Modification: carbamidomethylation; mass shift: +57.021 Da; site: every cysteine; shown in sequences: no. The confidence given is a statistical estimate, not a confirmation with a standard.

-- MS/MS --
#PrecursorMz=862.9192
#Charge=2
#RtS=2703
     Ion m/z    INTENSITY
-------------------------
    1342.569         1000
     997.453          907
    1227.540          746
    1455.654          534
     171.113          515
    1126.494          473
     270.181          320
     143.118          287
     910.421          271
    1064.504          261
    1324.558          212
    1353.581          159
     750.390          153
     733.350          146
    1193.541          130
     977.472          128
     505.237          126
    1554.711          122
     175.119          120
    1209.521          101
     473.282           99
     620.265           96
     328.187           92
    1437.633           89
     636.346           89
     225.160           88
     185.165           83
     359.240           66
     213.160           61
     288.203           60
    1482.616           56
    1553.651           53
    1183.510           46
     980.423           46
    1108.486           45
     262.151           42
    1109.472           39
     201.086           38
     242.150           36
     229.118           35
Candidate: AVVLDTESCNYNAIR
Confidence: 0.99
Not ruled out: none
Formula: C72H117N21O26S | Monoisotopic mass: 1723.8199 Da | Matched intensity: 82% | Bonds covered: 13 of 14 | From protein: Acetyltransferase, GNAT family (FUT82_06915, A0A0B7H1L2) | Neutral mass: 1723.824 Da
Peak assignments: 143.118 a2; 171.113 b2; 175.119 y1; 185.165 int. VL-CO; 213.160 int. VL; 229.118 int. LD; 270.181 b3; 288.203 y2; 328.187 int. VLD; 359.240 y3; 473.282 y4; 636.346 y5; 750.390 y6; 910.421 y7; 980.423 y8-NH3; 997.453 y8; 1108.486 y9-H2O; 1109.472 y9-NH3; 1126.494 y9; 1209.521 y10-H2O; 1227.540 y10; 1324.558 y11-H2O; 1342.569 y11; 1437.633 b13; 1455.654 y12; 1554.711 y13
Looks chimeric with: AVAECESLMLDNESR, charge 2, m/z 862.39; its peaks: 242.150 b3; 262.151 y2; 505.237 y4; 620.265 y5; 733.350 y6; 977.472 y8; 1064.504 y9; 1193.541 y10; 1353.581 y11; 1482.616 y12; 1553.651 y13

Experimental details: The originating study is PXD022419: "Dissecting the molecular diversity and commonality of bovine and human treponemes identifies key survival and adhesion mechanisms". Protease for the digest: trypsin. Data were collected on Q Exactive.